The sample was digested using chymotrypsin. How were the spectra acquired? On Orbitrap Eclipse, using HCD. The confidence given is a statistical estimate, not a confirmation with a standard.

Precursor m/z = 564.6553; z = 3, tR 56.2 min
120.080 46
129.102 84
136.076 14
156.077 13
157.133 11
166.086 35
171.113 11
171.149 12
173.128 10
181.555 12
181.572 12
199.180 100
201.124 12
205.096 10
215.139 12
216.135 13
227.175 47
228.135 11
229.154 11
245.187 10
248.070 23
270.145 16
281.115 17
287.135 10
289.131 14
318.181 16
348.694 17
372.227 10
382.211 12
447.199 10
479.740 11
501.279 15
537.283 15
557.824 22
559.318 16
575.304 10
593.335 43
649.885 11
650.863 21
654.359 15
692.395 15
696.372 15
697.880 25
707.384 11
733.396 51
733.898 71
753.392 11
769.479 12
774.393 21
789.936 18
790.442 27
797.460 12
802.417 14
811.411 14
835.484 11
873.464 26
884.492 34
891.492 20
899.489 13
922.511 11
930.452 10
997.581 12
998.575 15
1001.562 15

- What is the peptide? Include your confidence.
  LLASKC[Carbamidomethyl]KGAAVKLADF [99%]

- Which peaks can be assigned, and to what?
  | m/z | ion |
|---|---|
| 120.080 | Imm-F |
| 166.086 | y(1) |
| 199.180 | a(2) |
| 227.175 | b(2) |
| 281.115 | y(2) |
| 447.199 | int(ASKC[Carbamidomethyl]) |
| 593.335 | y(5) |
| 654.359 | y(12)^2 |
| 692.395 | y(6) |
| 697.880 | y(13)^2 |
| 733.396 | y(14)^2 |
| 733.898 | y(14)^2+i |
| 789.936 | y(15)^2 |
| 790.442 | y(15)^2+i |
| 891.492 | y(9) |

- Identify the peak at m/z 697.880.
  Identity of m/z 697.880: y(13)^2 - the last 13 residues (SKCKGAAVKLADF), charge 2+.

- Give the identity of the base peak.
  The peak at m/z 199.180 belongs to a(2), i.e. the first 2 residues (LL), charge 1+, minus CO.

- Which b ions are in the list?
  b2.

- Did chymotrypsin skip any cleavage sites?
  3, C-terminal to L1, L2 and L13.